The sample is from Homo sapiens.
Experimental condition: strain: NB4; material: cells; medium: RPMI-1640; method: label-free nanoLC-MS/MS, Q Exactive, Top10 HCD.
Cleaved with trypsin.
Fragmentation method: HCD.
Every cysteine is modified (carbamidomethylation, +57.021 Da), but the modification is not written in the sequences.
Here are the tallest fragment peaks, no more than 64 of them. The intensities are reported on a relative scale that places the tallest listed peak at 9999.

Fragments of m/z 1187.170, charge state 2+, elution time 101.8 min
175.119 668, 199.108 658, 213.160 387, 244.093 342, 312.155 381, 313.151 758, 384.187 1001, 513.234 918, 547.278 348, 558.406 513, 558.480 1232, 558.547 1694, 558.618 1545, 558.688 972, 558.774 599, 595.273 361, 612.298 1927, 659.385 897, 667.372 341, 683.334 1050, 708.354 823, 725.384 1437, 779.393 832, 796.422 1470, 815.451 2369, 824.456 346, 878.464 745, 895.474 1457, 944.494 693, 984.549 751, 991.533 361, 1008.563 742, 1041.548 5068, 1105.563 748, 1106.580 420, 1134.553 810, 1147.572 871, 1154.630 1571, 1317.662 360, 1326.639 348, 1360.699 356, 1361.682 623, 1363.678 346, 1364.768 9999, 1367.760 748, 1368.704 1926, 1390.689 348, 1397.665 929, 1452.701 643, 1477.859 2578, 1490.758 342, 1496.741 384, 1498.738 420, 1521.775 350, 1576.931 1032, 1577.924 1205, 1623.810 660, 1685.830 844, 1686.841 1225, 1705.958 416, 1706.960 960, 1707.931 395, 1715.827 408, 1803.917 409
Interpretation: VIAPTNAEVLPILPEPESLELK via the M+1 peak (0.90)
PTMs: none | Backbone bonds with an ion: 9 of 21 | Protein: MAP kinase-activating death domain protein (MADD, Q8WXG6) | Residues: 404-425 | Measured neutral mass: 2372.325 Da (M+1 peak) | Order not shown by the fragments: V1-I2, A3-A7, P11-I12, P16-K22
Ion assignments:
y7	815.451
y8 +E	944.494
y9 +P	1041.548
y10 +L	1154.630
y12 +PI	1364.768
y13 +L	1477.859
y14 +V	1576.931
y15 +E	1705.958
b2 +VI	213.160
b7	667.372
b8 +E	796.422
b10 +VL	1008.563
b8-NH3	779.393
b9-NH3	878.464
int(PT)	199.108
int(PTN)	313.151
int(APTN)	384.187
int(PTNAE)	513.234
int(PTNAEV)	612.298
y14 13C	1577.924
y15 13C	1706.960